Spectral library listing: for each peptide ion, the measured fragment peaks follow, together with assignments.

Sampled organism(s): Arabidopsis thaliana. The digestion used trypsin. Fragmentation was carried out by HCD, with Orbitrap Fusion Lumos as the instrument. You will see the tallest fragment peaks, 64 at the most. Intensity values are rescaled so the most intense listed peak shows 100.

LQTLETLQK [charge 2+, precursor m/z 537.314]
110.07 / 14
120.08 / 20
129.10 / 51 y1-H2O
130.09 / 9 y1-NH3
131.12 / 36
136.08 / 25
143.12 / 8
147.11 / 24 y1
157.10 / 9
158.09 / 27
169.13 / 8
171.11 / 8
175.12 / 23
185.09 / 9
186.09 / 26
187.14 / 26
197.13 / 11
203.10 / 15
215.14 / 22
225.12 / 23 b2-NH3
231.10 / 24
232.14 / 30
240.13 / 9
242.15 / 46 b2
257.16 / 9 y2-H2O
258.15 / 15 y2-NH3
269.12 / 36
275.17 / 19 y2
287.14 / 14
299.06 / 9
343.20 / 9 b3
382.21 / 21
388.26 / 9 y3
404.19 / 8
413.23 / 31
436.75 / 11
461.21 / 51
462.76 / 7
471.77 / 19 y8-H2O 2+
489.30 / 19 y4
528.25 / 66
531.31 / 8
574.30 / 65
618.35 / 23 y5
627.32 / 78
644.40 / 10
668.36 / 10 b6-H2O
673.36 / 58
686.38 / 12
731.43 / 20 y6
732.41 / 9
740.41 / 16
743.40 / 21
758.44 / 17
786.45 / 34
797.43 / 8
832.48 / 100 y7
842.47 / 17
854.45 / 12
855.45 / 12
872.48 / 28
887.49 / 29
943.50 / 15 y8-NH3
968.51 / 12
Posterior probability: 0.99

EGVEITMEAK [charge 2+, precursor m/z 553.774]
120.08 / 23
129.10 / 25 y1-H2O
130.09 / 13 y1-NH3
131.12 / 13
136.08 / 10
138.05 / 14
147.11 / 40 y1
157.13 / 67
159.11 / 76
173.13 / 17
177.10 / 13
178.34 / 16
183.11 / 23
185.13 / 61
187.07 / 15 b2
187.11 / 15
200.14 / 44 y2-H2O
201.12 / 50 y2-NH3
204.13 / 16
211.11 / 10
215.14 / 11
217.08 / 10
218.15 / 12 y2
229.12 / 19
240.13 / 20
242.15 / 36
243.13 / 16
278.15 / 11
315.20 / 11
326.14 / 12
397.17 / 15 b4-H2O
432.73 / 12
439.22 / 10
440.22 / 12
461.24 / 23
462.23 / 12
496.76 / 25
521.24 / 32
579.28 / 41 y5
614.37 / 13
632.26 / 11
635.34 / 11
644.32 / 15
650.28 / 30
692.36 / 23 y6
715.36 / 13
716.37 / 22
717.38 / 33
749.36 / 10
750.36 / 25
775.36 / 10
821.41 / 20 y7
863.46 / 13
864.45 / 13
866.46 / 38
877.41 / 12
878.41 / 52
887.52 / 15
889.49 / 10
919.42 / 35
920.44 / 43
921.47 / 100
977.49 / 14 y9
992.51 / 76
Posterior probability: 0.99

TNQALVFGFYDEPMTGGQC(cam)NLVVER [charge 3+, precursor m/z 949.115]
175.12 / 46 y1
201.11 / 20 internal PM-CO
201.12 / 14
214.12 / 14
216.10 / 20 b2
229.10 / 15 internal PM
243.11 / 18 internal NQ
243.14 / 15
244.17 / 17
274.10 / 19
279.10 / 14 internal YD
304.16 / 44 y2
312.16 / 16
314.17 / 17
344.16 / 30 b3
398.17 / 15 b4-NH3
403.23 / 68 y3
411.23 / 18
415.20 / 38 b4
444.26 / 17
461.23 / 13
502.30 / 40 y4
510.28 / 14
511.26 / 16 b5-NH3
528.28 / 29 b5
572.25 / 13 internal PMTGGQ
590.29 / 18
610.32 / 13 b6-NH3
627.35 / 16 b6
662.30 / 17
662.80 / 27
719.35 / 15
721.85 / 18 y13-H2O 2+
722.35 / 22 y13-H2O 2+ iso1
729.42 / 26 y6
730.86 / 27 y13 2+
731.35 / 33 y13 2+ iso1
737.42 / 20
738.42 / 26
754.39 / 13
889.46 / 51 y7
930.49 / 24
931.47 / 16
932.47 / 20
941.43 / 15
1017.52 / 18 y8
1043.57 / 14
1058.50 / 13
1074.54 / 44 y9
1114.55 / 15
1131.56 / 100 y10
1144.57 / 17
1172.61 / 14
1216.60 / 15
1232.61 / 74 y11
1257.66 / 18
1282.66 / 19
1283.65 / 29
1286.66 / 32
1356.72 / 19
1363.66 / 23 y12
1399.74 / 17
1443.68 / 15 y13-NH3
1460.70 / 75 y13
Posterior probability: 0.99

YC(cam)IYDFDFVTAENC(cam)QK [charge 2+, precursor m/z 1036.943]
181.10 / 45
183.11 / 3
207.11 / 6
228.13 / 3
233.09 / 9
235.11 / 4 internal DF-CO
246.13 / 14 internal C(cam)I-CO
249.16 / 5
257.16 / 4 y2-H2O
258.15 / 6 y2-NH3
263.10 / 7 internal DF
274.12 / 10 internal C(cam)I
275.08 / 4 internal NC(cam)
275.17 / 5 y2
279.10 / 5 internal YD
289.10 / 6 internal C(cam)Q
296.11 / 15 a2
307.08 / 14
324.10 / 100 b2
339.17 / 5
346.18 / 23
356.19 / 3
378.13 / 7 internal DFD
392.18 / 5 internal IYD
403.14 / 4 internal NC(cam)Q
408.19 / 4
410.17 / 4 internal FDF
418.18 / 3 y3-NH3
426.16 / 5
435.20 / 19 y3
437.19 / 23 b3
515.19 / 3
525.20 / 5 internal DFDF
532.22 / 9 y4-NH3
541.19 / 8 internal YDFD
549.25 / 32 y4
552.21 / 6 internal C(cam)IYD
576.21 / 4
624.27 / 4
645.29 / 3
660.28 / 6 y5-H2O
661.27 / 6 y5-NH3
678.29 / 24 y5
688.26 / 4
715.28 / 4 b5
732.31 / 4 y6-NH3
734.34 / 21
749.33 / 31 y6
787.33 / 3
832.36 / 3 y7-H2O
833.35 / 7 y7-NH3
850.38 / 49 y7
862.43 / 3
932.42 / 3 y8-NH3
949.44 / 20 y8
1096.51 / 20 y9
1194.52 / 3 y10-NH3
1211.54 / 18 y10
1358.61 / 14 y11
1456.62 / 3
1473.63 / 13 y12
1514.75 / 3
1636.70 / 14 y13
1749.78 / 4 y14
Posterior probability: 0.99

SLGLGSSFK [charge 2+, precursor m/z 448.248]
102.06 / 2
110.07 / 3
120.08 / 19 imm F
129.10 / 13 y1-H2O
130.09 / 3 y1-NH3
132.10 / 2
136.08 / 14
143.12 / 4
147.11 / 6 y1
157.13 / 2
159.09 / 4
159.11 / 3
171.11 / 3
171.15 / 8
173.13 / 52 a2
175.12 / 11
178.34 / 3
183.11 / 2 b2-H2O
185.17 / 61
187.11 / 3
193.13 / 4
197.13 / 2
199.14 / 2
201.12 / 13 b2
207.11 / 2
213.16 / 23
215.14 / 4
217.14 / 2
221.13 / 9
233.16 / 2
235.12 / 3
243.13 / 5
249.12 / 2
258.15 / 5 b3
283.14 / 6
290.15 / 2
294.18 / 4 y2
342.20 / 6
361.03 / 2
362.03 / 4
368.23 / 10
381.21 / 2 y3
385.26 / 13
387.20 / 4
400.22 / 2
422.72 / 5
439.27 / 2
456.29 / 21
459.27 / 3
507.25 / 2
515.76 / 12
525.27 / 9 y5
555.36 / 34
565.28 / 2
597.29 / 4
638.35 / 3 y6
666.39 / 7
671.35 / 9
677.36 / 2 y7-H2O
684.40 / 100
694.38 / 2
695.37 / 34 y7
756.37 / 2
797.48 / 8
Posterior probability: 0.99